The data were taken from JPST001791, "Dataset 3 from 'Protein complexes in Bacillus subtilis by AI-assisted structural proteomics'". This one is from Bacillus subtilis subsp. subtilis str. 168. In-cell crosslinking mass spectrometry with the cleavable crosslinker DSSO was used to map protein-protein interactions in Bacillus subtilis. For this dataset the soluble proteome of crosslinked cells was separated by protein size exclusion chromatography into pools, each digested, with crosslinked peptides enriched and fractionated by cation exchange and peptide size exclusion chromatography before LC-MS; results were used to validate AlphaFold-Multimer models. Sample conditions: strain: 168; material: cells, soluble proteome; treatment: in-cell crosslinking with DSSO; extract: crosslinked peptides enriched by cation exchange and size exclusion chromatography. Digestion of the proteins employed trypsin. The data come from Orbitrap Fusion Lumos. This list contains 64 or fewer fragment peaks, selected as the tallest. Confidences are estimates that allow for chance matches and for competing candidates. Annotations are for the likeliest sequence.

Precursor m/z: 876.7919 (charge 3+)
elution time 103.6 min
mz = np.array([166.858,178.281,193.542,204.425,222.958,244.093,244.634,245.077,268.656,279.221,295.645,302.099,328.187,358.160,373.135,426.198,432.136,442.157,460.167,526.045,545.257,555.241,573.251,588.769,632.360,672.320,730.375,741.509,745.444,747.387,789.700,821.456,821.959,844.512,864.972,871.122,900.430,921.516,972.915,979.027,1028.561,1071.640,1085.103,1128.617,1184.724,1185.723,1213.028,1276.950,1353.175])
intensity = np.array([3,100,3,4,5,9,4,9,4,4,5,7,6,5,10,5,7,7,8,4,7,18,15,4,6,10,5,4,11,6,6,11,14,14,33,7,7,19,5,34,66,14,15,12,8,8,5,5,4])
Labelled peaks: 632.360: y5, 745.444: y6, 844.512: y7, 1071.640: y9, 1184.724: y10, 821.456: y14++, 864.972: y15++, 921.516: y16++, 979.027: y17++, 1028.561: y18++, 1085.103: y19++, 1128.617: y20++, 244.093: b3, 373.135: b4, 460.167: b5, 573.251: b6, 672.320: b7, 900.430: b9, 442.157: b5-H2O, 555.241: b6-H2O, 545.257: a6, 871.122: prec-NH3+++, 245.077: int. DE, 302.099: int. GDE, 328.187: int. IVD, 358.160: int. LED, 432.136: int. SDND, 821.959: y14++ M+1, 1185.723: y10 M+1
Ranking:
* AGDESIVDLSDNDIINIVLEDLKK, 0.99
Formula: C113H190N28O43; Calculated mass: 2627.3542 Da; Error: -0.1 ppm; Matched intensity: 68%; Cleavages seen: 13 of 23; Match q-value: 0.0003; Protein match: Coproporphyrinogen III oxidase (cgoX, P32397); Position in protein: 370-393; Species: Bacillus subtilis; Precursor neutral mass: 2627.354 Da